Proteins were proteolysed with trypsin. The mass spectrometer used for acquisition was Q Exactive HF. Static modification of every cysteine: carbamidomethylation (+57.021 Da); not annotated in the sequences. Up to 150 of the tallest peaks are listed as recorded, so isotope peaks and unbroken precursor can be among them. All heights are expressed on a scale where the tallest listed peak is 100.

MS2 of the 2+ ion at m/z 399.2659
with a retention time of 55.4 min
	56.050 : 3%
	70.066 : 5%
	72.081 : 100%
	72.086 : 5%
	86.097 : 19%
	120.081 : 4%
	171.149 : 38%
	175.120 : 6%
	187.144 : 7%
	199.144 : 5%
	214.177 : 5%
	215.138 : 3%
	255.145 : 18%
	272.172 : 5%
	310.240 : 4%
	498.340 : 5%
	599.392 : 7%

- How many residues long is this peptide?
  7 amino acid residues.

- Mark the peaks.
  175.120 → y1+ +R
272.172 → y2+ +P
498.340 → y4+ +LI
599.392 → y5+ +T
199.144 → b2+ +VV
255.145 → y2-NH3+
171.149 → a2+
187.144 → TL-CO internal
215.138 → TL internal
70.066 → Imm-P
72.081 → Imm-V
86.097 → Imm-L/I

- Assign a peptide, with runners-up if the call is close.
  {"VVTLIPR": 0.99}